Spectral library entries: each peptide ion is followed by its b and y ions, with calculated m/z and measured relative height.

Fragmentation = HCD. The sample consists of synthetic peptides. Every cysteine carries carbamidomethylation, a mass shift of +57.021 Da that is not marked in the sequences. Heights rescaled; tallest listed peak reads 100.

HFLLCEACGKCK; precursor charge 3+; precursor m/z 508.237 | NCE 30
511.303 100 b4
652.291 100 y5
723.328 70 y6
285.135 68 b2
492.260 60 y4
800.376 53 b6
398.219 51 b3
671.333 47 b5
307.143 42 y2
619.788 42 y10 2+
693.322 41 y11 2+
362.167 36 y6 2+
852.370 34 y7
326.649 29 y5 2+
506.704 29 y8 2+
1012.401 27 y8
563.246 24 y9 2+
871.413 22 b7
147.113 18 y1
336.170 17 b5 2+
435.238 10 y3
1125.485 10 y9
400.692 7 b6 2+
246.634 6 y4 2+
688.799 5 b11 2+
256.155 4 b4 2+
426.689 4 y7 2+
1031.444 2 b8

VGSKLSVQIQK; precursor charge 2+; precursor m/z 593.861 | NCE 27
702.414 100 y6
815.499 97 y7
544.327 77 y10 2+
515.816 54 y9 2+
485.308 43 b5
799.467 42 b8
147.113 39 y1
912.551 39 b9
275.171 38 y2
516.314 34 y4
372.224 28 b4
388.255 28 y3
472.300 26 y8 2+
1040.610 22 b10
671.409 20 b7
615.382 19 y5
572.340 16 b6
400.237 15 b8 2+
157.097 11 b2
456.779 7 b9 2+
943.594 7 y8
244.129 6 b3
520.809 6 b10 2+
1030.625 3 y9
1087.647 3 y10

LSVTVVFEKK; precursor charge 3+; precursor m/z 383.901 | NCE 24
850.503 100 y7
650.387 89 y5
518.805 85 y9 2+
551.319 85 y4
425.755 68 y7 2+
201.123 61 b2
749.456 54 y6
475.289 42 y8 2+
275.208 32 y2
147.113 11 y1
404.250 11 y3
276.163 10 y4 2+
300.192 10 b3
375.231 9 y6 2+
401.239 9 b4
325.697 8 y5 2+
500.308 4 b5
138.108 1 y2 2+

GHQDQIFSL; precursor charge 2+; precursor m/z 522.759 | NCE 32
679.316 100 b6
219.134 94 y2
566.232 81 b5
132.102 47 y1
826.384 29 b7
195.088 17 b2
438.173 17 b4
323.146 16 b3
366.202 9 y3
110.071 8 Imm-H
283.620 6 b5 2+
913.416 3 b8

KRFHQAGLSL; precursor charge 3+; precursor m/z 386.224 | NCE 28
413.228 100 b7 2+
132.102 86 y1
469.770 86 b8 2+
513.286 66 b9 2+
219.134 39 y2
384.717 25 b6 2+
825.448 16 b7
569.331 15 b4
349.198 14 b5 2+
697.389 13 b5
110.071 6 Imm-H
285.169 6 b4 2+
768.426 5 b6
285.203 2 b2
938.532 1 b8

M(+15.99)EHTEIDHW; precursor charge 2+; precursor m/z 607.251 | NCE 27
505.206 100 b8 2+
872.345 94 b7
469.212 84 y7 2+
800.357 49 y6
342.156 42 y2
937.416 36 y7
1009.404 29 b8
414.144 25 b3
205.097 24 y1
699.310 18 y5
757.319 16 b6
644.234 15 b5
457.183 14 y3
570.267 12 y4
277.085 10 b2
515.192 10 b4
533.733 6 y8 2+
1066.459 5 y8
436.676 3 b7 2+

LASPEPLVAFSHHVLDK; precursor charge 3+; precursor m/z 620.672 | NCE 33
681.880 100 y12 2+
185.128 69 b2
1053.548 24 y9
375.224 18 y3
272.160 17 b3
576.812 17 y10 2+
794.928 17 y14 2+
262.140 16 y2
147.113 15 y1
611.351 14 y5
838.444 13 y15 2+
982.510 13 y8
835.442 12 y7
1152.616 11 y10
1362.753 11 y12
474.292 8 y4
527.277 8 y9 2+
746.401 8 y13 2+
748.410 8 y6
633.354 7 y11 2+
491.759 4 y8 2+
418.225 3 y7 2+
873.962 3 y16 2+
1265.700 3 y11
306.179 2 y5 2+
374.709 2 y6 2+
708.393 2 b7
498.256 1 b5

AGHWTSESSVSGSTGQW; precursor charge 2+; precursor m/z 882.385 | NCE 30
1042.459 100 b10
205.097 98 y1
856.358 95 b8
333.156 93 y2
769.326 83 b7
1129.491 78 b11
943.390 71 b9
640.284 66 b6
1273.544 64 b13
1186.512 47 b12
390.177 40 y3
722.310 40 y7
491.225 28 y4
635.278 24 y6
1374.592 24 b14
1431.614 22 b15
1559.672 21 b16
565.249 17 b11 2+
593.760 14 b12 2+
129.066 12 b2

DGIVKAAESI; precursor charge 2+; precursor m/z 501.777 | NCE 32
717.414 100 y7
219.134 94 y2
132.102 74 y1
286.140 70 b3
618.346 44 y6
784.420 35 b8
655.377 21 b7
871.452 21 b9
385.208 19 b4
584.340 16 b6
173.056 10 b2
490.251 5 y5
513.303 4 b5
830.498 4 y8
348.177 3 y3
415.753 1 y8 2+
419.214 1 y4

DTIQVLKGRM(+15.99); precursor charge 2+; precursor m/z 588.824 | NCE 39
620.355 100 y5
217.082 95 b2
719.423 69 y6
507.271 62 y4
379.176 61 y3
847.482 52 y7
458.225 40 b4
330.166 35 b3
424.245 16 y7 2+
480.787 14 y8 2+
166.053 10 y1
557.293 8 b5
960.566 8 y8
360.215 6 y6 2+
531.310 6 y9 2+
310.681 4 y5 2+
506.301 4 b9 2+
670.377 4 b6
322.154 2 y2

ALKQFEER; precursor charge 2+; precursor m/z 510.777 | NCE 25
418.717 100 y6 2+
708.331 44 y5
580.273 24 y4
836.426 20 y6
475.259 19 y7 2+
304.162 18 y2
441.282 11 b4
185.128 10 b2
175.119 6 y1
313.223 6 b3
433.204 6 y3
717.393 5 b6
588.350 2 b5
846.436 1 b7

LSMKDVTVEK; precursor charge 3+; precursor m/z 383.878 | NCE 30
690.367 100 y6
818.462 69 y7
518.771 68 y9 2+
147.113 67 y1
276.155 59 y2
409.735 54 y7 2+
476.271 51 y4
201.123 37 b2
375.224 36 y3
475.255 23 y8 2+
674.354 10 b6
238.639 4 y4 2+
775.402 2 b7
288.147 1 b5 2+
460.259 1 b4